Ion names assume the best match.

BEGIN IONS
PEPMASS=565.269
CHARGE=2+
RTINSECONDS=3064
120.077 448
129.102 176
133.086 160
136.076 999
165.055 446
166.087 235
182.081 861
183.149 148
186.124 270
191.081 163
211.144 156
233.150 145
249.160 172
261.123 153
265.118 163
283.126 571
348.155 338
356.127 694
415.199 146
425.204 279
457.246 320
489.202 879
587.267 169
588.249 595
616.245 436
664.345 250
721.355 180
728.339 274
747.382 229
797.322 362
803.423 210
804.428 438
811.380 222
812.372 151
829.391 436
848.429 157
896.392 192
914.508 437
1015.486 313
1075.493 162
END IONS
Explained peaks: y1+ +Y = 182.081; y2+ +T = 283.126; y2-H2O+ = 265.118; b3-NH3+ = 356.127; b5-NH3+ = 616.245; b6-H2O+ = 728.339; b7-H2O+ = 829.391; imm(Y) = 136.076
Candidate: QPM(ox)PYLTTY, 0.90
Mods: oxidation on M3; Formula: C52H76N10O16S; Calculated mass: 1128.5161 Da; Share of listed intensity explained: 34%; Bonds covered: 2 of 8; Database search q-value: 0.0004; Protein match: YTH domain-containing family protein 3 (YTHDF3, Q7Z739); Measured neutral mass: 1128.523 Da; Residues the ladder does not order: Q1-T7

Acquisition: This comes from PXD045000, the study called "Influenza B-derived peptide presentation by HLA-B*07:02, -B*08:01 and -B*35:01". Source organism: Homo sapiens. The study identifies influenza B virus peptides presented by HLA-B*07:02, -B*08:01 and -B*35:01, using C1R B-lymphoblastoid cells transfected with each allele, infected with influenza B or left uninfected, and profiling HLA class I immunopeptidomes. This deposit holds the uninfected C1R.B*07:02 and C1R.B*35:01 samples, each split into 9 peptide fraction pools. The sample: strain: C1R.B*35:01; material: B-lymphoblastoid cells; genotype: transfected with HLA-B*35:01; treatment: uninfected; extract: HLA class I peptides immunopurified with W6/32 antibody; fraction: pool 2. The samples were not digested with a protease. Data acquired on Q Exactive.